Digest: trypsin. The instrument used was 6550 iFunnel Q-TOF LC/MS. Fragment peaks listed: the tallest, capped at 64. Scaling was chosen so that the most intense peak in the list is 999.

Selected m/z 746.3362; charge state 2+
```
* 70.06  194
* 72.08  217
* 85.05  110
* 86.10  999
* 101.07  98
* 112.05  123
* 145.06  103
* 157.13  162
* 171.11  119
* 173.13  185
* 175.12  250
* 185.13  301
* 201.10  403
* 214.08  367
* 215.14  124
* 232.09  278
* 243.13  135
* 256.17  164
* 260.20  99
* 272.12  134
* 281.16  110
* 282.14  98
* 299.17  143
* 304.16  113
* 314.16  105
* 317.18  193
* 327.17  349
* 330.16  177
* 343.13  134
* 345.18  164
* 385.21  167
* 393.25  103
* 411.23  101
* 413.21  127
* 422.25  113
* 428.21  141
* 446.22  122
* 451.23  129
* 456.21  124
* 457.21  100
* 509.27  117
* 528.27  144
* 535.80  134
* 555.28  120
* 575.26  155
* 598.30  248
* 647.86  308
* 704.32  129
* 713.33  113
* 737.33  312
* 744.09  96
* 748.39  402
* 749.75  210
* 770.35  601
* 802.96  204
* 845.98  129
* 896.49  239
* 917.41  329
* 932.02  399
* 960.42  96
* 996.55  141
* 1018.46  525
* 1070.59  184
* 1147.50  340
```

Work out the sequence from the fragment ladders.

Precursor m/z 746.3362 at 2+ works out to 1490.658 Da neutral mass.

The y ions, taken from the C-terminus, build up from water plus a proton (19.018):
y1 175.12: +156.10 = R
y2 304.16: +129.04 = E
y3 451.23: +147.07 = F
y4 598.30: +147.07 = F
y5 713.33: +115.03 = D
y6 770.35: +57.02 = G
y7 917.41: +147.06 = F
y8 1018.46: +101.05 = T
y9 1147.50: +129.04 = E
From the last y ion to the intact peptide (MH+): 344.17 = a gap (residues unknown)

b-ion ladder, read starting at the N-terminus, from a single proton (1.007):
b2 145.06: +144.05 = a gap that may be G + S (this step gives no order)
b3 232.09: +87.03 = S
b4 345.18: +113.09 = L/I
b6 575.26: +230.08 = a gap that may be E + T (this step gives no order)

These steps get as far as [144.05 Da]SLETFGDFFER, leaving the gaps open. Leu and Ile weigh the same, so both are written L.

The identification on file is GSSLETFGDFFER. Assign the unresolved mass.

GS weighs 144.053, for the gap of 144.05.
Its calculated mass is 1490.668 Da, and the precursor gives 1490.658.

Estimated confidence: confident
Marked peaks:
ion	m/z
imm. L/I	86.10
y6	770.35
y8	1018.46
b3-H2O	214.08
b4-H2O	327.17
y9	1147.50
y7	917.41
precursor-H2O^2+	737.33
b3	232.09
y1	175.12
y4	598.30
a4	317.18
int. SLE	330.16
b4	345.18
b6	575.26
int. LE	243.13
y3	451.23
b7-H2O	704.32
int. LE-CO	215.14
b5-H2O	456.21
y5	713.33
y2	304.16
b2	145.06